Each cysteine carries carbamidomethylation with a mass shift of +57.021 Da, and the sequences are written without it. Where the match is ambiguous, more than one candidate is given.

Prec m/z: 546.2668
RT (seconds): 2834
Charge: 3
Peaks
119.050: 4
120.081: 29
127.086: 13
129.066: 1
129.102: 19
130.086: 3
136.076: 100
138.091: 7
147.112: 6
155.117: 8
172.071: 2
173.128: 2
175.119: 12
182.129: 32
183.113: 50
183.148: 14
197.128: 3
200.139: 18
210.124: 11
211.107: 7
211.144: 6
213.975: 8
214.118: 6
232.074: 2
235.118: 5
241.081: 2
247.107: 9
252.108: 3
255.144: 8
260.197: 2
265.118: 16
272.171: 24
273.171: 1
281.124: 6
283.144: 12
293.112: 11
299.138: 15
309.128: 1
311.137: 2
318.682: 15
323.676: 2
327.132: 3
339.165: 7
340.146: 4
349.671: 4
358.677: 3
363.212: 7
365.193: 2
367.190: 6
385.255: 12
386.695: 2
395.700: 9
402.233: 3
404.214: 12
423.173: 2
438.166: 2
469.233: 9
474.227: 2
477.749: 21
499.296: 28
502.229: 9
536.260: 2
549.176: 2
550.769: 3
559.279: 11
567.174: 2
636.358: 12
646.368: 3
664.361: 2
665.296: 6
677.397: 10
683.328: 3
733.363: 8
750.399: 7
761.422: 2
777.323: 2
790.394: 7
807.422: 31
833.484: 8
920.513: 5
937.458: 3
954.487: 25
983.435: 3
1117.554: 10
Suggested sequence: QVEYYFGNHNLPR
Assignment confidence: almost certain
Modifications: none
Elemental formula: C75H105N21O21
Calculated monoisotopic mass: 1635.7794 Da
Matched intensity: 67%
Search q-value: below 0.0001
Species: Dreissena polymorpha
Observed mass: 1635.779 Da
Residues whose order the peaks leave open: Q1-Y4
Marked peaks: immonium Y at 136.08, y7 at 807.42, immonium F at 120.08, y4 at 499.30, y8 at 954.49, y2 at 272.17, y8²⁺ at 477.75, a2 at 200.14, int(EY-CO) at 265.12, y5²⁺ at 318.68, int(YY-CO) at 299.14, int(LP-CO) at 183.15, y7²⁺ at 404.21, int(YF-CO) at 283.14, y1 at 175.12, y5 at 636.36, y3 at 385.26, b2-H2O at 210.12, int(EY) at 293.11, y9²⁺ at 559.28, y9 at 1117.55, b4-H2O at 502.23, y7-NH3²⁺ at 395.70, y8-NH3²⁺ at 469.23, y2-NH3 at 255.14, b2-NH3 at 211.11, y6 at 750.40, y7-NH3 at 790.39, b3-H2O at 339.17, int(LP) at 211.14, y6-NH3²⁺ at 367.19, b5-H2O at 665.30, b3-NH3 at 340.15, int(NH) at 252.11, y8-NH3 at 937.46, y9-NH3²⁺ at 550.77, int(YY) at 327.13, int(YF) at 311.14, int(GNHN) at 423.17, int(GN) at 172.07, int(HNL) at 365.19, int(GNH) at 309.13

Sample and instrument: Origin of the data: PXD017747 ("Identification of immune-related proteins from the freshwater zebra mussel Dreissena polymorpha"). Organism: Dreissena polymorpha. Digest: trypsin. MS/MS acquired on Q Exactive HF.